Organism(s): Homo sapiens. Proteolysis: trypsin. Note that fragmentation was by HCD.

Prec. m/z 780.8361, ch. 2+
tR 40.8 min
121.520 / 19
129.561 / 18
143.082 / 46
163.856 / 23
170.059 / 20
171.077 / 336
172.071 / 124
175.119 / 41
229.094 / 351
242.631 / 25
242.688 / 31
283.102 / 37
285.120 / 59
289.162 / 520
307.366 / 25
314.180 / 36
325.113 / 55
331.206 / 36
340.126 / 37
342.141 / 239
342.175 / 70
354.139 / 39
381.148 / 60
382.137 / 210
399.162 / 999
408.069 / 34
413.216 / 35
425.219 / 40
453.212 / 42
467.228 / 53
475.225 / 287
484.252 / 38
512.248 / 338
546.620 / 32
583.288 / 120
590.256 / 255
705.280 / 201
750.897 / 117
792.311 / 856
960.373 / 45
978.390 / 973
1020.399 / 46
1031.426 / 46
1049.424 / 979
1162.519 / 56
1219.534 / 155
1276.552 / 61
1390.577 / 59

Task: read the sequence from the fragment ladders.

Since the precursor at m/z 780.8361 has charge 2+, its neutral mass is 1559.658 Da.

y ladder, starting at 19.018 for water plus a proton, read from the C-terminus:
y1 175.119: +156.101 = R
y ion 289.162: +114.043 = tentatively N, or G + G
y ion 475.225: +186.063 = a gap consistent with W, or A + D, or E + G
y ion 590.256: +115.031 = D
y ion 705.280: +115.024 = D
y ion 792.311: +87.031 = S
y ion 978.390: +186.079 = W
y ion 1049.424: +71.034 = A
y ion 1162.519: +113.095 = L/I
y ion 1219.534: +57.015 = G
y ion 1276.552: +57.018 = G
How far from the last y ion to MH+? 284.11 = a gap consistent with F + H, or H + M(+15.99)

With a proton (1.007) as the starting point, the b ladder from the N-terminus reads:
b1 171.077: +170.070 = Q with the terminal +42.01
b2 285.120: +114.043 = N
b3 342.141: +57.021 = G
b4 399.162: +57.021 = G
b5 512.248: +113.086 = L/I
b6 583.288: +71.040 = A

The steps fix [+42.0106]-QNGGLAWSDD<186.063><114.043>R, where a mass stands for residues that they leave open. Each L may be isoleucine.

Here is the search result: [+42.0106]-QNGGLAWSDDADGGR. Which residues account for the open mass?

186.063 Da is AD, whose residues add up to 186.064.
114.043 Da is GG, whose residues add up to 114.043.
Its calculated mass is 1559.660 Da, and the precursor gives 1559.658.

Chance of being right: 99%
Fragment assignments: 175.119 [y(1)], 289.162 [y(3)], 475.225 [y(5)], 590.256 [y(6)], 705.280 [y(7)], 792.311 [y(8)], 978.390 [y(9)], 1049.424 [y(10)], 1162.519 [y(11)], 1219.534 [y(12)], 1276.552 [y(13)], 171.077 [b(1)], 285.120 [b(2)], 342.141 [b(3)], 399.162 [b(4)], 512.248 [b(5)], 583.288 [b(6)], 960.373 [y(9)-H2O], 1031.426 [y(10)-H2O], 325.113 [b(3)-NH3], 381.148 [b(4)-H2O], 382.137 [b(4)-NH3], 143.082 [a(1)], 484.252 [a(5)], 172.071 [NG internal], 229.094 [NGG internal], 342.175 [NGGL internal]